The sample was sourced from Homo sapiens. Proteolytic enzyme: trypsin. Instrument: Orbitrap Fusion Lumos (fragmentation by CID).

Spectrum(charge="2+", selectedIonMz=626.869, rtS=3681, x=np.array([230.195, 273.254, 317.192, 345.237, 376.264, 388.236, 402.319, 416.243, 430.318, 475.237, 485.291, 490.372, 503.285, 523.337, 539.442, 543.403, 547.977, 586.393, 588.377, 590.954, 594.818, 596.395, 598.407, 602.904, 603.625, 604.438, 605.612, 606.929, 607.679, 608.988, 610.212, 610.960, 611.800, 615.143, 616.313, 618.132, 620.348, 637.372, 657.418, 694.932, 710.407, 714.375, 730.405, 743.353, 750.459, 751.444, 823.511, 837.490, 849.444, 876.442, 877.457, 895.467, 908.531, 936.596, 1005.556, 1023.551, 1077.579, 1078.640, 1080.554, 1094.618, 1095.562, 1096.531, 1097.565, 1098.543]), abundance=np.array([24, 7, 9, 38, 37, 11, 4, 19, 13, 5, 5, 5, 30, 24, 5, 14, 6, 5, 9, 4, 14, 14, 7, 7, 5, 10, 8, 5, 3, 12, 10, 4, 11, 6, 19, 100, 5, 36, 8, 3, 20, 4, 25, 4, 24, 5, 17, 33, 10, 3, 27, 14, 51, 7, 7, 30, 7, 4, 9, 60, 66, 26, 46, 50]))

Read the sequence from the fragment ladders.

Precursor (2+) at m/z 626.869: neutral mass 1251.723 Da.

The y ions, taken from the C-terminus, build up from water plus a proton (19.018):
y1 376.264: +357.246 = K(+229.16)
y2 523.337: +147.073 = F
y3 637.372: +114.035 = N
y4 750.459: +113.087 = L/I
y5 837.490: +87.031 = S
y6 908.531: +71.041 = A
Intact peptide (MH+) less the final y ion: 344.20 = D with the terminal +229.16

Reading from the N-terminal end, the b series starts at a proton (1.007):
b? 416.243: +415.236 = a gap that could be W, or A + D, or E + G, after taking off the terminal +229.16
b? 503.285: +87.042 = S
b? 730.405: +227.120 = a gap that could be A + R, or L/I + N, or Q + V
b? 877.457: +147.052 = F
Between the last b ion and the whole peptide (MH+ - H2O): 357.26 = K(+229.16)

The match is (+229.16)-DASINFK(+229.16) (calculated mass 1251.723 Da). The steps do not tell L from I, so the letters chosen there are not shown by the ladders.

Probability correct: 99%
Fragment annotation:
m/z 317.192: a1
m/z 376.264: y1
m/z 388.236: a2
m/z 416.243: b2
m/z 503.285: b3
m/z 523.337: y2
m/z 620.348: y3-NH3
m/z 637.372: y3
m/z 730.405: b5
m/z 750.459: y4
m/z 837.490: y5
m/z 877.457: b6
m/z 908.531: y6